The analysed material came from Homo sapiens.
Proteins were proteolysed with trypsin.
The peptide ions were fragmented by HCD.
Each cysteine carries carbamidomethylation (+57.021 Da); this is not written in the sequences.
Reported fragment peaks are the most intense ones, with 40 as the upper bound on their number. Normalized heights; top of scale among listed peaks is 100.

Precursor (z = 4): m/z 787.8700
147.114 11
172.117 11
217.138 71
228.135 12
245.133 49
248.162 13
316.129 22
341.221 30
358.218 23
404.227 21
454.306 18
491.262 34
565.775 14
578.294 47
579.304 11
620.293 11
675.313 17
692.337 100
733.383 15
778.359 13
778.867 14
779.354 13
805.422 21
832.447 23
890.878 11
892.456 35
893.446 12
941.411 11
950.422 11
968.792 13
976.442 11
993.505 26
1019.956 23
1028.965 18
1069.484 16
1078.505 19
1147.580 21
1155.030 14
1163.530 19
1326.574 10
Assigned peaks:
* 404.23 = y4
* 491.26 = y5
* 578.29 = y6
* 692.34 = y7
* 805.42 = y8
* 892.46 = y9
* 993.51 = y10
* 968.79 = y30³⁺
* 245.13 = b2
* 358.22 = b3
* 1028.97 = b21²⁺
* 1078.51 = b22²⁺
* 675.31 = y7-NH3
* 941.41 = b19-NH3²⁺
* 976.44 = b20-H2O²⁺
* 1019.96 = b21-H2O²⁺
* 1069.48 = b22-H2O²⁺
* 1163.53 = b24-H2O²⁺
* 217.14 = a2
* 228.14 = int LN
Putative peptide: MLLAAGSAASGN[Deamidated]NHRDDDTASVTSLNSSATGR
How sure: weak, 45%
Close rivals: MLLAAGSAASGNN[Deamidated]HRDDDTASVTSLNSSATGR, weak, 40%
The site of the modification is ambiguous.
Protein's organism: Homo sapiens
Neutral mass: 3147.451 Da